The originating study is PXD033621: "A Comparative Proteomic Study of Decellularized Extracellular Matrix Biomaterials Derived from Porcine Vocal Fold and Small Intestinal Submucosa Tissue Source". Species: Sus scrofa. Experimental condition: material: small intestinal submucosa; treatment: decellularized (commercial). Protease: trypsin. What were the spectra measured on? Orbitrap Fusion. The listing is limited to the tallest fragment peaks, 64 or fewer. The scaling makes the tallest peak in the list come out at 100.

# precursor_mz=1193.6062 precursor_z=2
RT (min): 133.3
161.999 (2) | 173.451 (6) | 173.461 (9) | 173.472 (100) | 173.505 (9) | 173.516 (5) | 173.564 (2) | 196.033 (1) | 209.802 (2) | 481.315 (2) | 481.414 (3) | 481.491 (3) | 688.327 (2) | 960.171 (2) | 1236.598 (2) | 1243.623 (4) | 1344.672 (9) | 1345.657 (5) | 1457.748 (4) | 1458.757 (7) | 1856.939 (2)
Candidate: SVTELNGDIITSTM(diox)TLGDIVFK
P(correct): 0.35
Fragment assignments: 1243.623 is y11, 1344.672 is y12, 1457.748 is y13, 1458.757 is y13 isotope, 1856.939 is y17